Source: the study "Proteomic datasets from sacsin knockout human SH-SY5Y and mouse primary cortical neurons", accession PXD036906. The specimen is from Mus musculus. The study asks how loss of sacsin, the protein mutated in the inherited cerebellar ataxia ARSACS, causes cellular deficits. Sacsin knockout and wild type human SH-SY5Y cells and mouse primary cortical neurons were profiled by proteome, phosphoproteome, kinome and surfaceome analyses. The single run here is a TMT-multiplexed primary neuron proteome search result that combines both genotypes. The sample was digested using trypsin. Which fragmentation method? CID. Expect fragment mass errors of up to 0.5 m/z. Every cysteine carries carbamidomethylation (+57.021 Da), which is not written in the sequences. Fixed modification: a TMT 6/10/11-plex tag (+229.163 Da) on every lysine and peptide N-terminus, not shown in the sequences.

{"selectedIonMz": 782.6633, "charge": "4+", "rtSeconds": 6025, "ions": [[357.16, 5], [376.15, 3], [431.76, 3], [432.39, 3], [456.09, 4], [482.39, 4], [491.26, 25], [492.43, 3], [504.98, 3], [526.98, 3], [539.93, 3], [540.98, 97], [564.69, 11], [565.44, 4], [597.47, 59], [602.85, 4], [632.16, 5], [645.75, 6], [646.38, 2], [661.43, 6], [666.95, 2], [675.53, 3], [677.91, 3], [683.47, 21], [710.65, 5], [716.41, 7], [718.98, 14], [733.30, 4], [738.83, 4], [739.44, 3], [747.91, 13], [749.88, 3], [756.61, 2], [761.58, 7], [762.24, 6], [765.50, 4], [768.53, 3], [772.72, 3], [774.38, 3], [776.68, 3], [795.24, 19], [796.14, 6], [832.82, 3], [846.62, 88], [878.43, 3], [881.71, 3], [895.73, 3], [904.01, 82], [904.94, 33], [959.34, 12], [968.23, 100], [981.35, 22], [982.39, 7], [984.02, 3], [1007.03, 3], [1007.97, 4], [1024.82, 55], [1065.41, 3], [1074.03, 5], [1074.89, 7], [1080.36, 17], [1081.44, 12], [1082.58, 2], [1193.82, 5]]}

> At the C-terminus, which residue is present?
That is lysine (K).

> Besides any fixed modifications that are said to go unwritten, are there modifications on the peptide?
No, there is none to report.

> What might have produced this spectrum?
* TSDVYWVLQDPVYEDLLSENRK (confident)

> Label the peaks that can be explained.
376.15: y1, 646.38: y3, 846.62: y12^2, 564.69: y12^3, 904.01: y13^2, 968.23: y14^2, 1024.82: y15^2, 683.47: y15^3, 1074.03: y16^2, 632.16: b4, 795.24: b5, 981.35: b6, 491.26: b6^2, 1080.36: b7, 540.98: b7^2, 718.98: b10^2, 959.34: y14-NH3^2 or y14-H2O^2, 796.14: b5 iso1, 982.39: b6 iso1, 1081.44: b7 iso1